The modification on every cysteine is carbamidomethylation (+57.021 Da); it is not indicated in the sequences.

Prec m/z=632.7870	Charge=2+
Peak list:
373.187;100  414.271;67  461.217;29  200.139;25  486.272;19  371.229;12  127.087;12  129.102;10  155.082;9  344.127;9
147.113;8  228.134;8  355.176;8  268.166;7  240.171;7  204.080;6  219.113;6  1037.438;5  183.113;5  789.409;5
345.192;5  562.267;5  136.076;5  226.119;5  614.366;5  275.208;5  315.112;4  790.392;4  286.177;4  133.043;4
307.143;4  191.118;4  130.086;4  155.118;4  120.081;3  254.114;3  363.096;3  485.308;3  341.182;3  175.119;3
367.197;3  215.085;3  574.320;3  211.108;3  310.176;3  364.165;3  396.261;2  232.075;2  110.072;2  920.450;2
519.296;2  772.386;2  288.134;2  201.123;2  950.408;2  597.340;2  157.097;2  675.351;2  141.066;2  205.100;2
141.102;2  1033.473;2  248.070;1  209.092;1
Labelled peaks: 147.113 y1 +K | 307.143 y2 +C | 364.165 y3 +G | 461.217 y4 +P | 562.267 y5 +T | 675.351 y6 +I | 950.408 y8 +CD | 1037.438 y9 +S | 228.134 b2 +NL | 129.102 y1-H2O | 130.086 y1-NH3 | 211.108 b2-NH3 | 200.139 a2 | 315.112 internal-PGC | 363.096 internal-SCD | 133.043 imm(C(cam))
Proposed peptide: NLSCDITPGCK (99%)
Modified residues: only the fixed ones
Chemical formula: C50H85N15O19S2
Calculated mass: 1263.5588 Da
Order not fixed by the main ion series: N1-L2, C4-D5

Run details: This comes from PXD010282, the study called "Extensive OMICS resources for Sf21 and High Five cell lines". The study's record names Spodoptera frugiperda and Trichoplusia ni. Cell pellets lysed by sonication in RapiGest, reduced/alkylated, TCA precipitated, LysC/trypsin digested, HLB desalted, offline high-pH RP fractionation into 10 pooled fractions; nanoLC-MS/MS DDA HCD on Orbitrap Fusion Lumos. Recorded for this sample: strain: Sf21; material: cells; extract: tryptic peptides, high pH reversed-phase prefractionated; method: MaxQuant Andromeda peak list, HCD FTMS. Protease: trypsin. The software merged each recognised isotope cluster into one peak at charge 1.